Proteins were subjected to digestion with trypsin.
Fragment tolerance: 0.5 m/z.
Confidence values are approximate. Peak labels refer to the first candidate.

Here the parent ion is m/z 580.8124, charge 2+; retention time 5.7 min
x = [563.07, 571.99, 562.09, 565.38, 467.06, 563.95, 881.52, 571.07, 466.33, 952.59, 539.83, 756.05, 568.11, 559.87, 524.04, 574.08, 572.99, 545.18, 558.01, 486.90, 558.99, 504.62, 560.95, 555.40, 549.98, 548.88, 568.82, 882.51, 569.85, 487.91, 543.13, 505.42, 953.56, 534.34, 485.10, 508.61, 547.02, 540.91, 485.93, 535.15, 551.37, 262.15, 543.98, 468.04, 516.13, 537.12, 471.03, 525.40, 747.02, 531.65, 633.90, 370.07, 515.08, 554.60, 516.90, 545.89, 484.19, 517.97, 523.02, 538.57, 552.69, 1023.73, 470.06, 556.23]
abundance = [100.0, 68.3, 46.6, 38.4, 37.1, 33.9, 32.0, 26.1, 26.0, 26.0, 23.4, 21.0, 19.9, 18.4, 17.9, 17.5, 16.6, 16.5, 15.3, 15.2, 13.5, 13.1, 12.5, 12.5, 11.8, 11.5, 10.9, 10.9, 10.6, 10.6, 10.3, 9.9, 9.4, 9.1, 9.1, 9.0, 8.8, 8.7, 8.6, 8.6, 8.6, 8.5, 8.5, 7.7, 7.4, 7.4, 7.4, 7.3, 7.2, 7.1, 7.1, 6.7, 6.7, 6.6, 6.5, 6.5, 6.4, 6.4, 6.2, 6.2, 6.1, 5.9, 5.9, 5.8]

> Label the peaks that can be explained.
{"p-H2O^2": 571.99, "y8": 881.52, "y4-H2O": 466.33, "y9": 952.59, "y5": 555.40, "y8+i": 882.51, "y9+i": 953.56, "b3-H2O": 262.15, "y4": 484.19, "y10": 1023.73, "y5+i": 556.23}

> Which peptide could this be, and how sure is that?
HAAPNDAVIPR
Assignment confidence: 0.99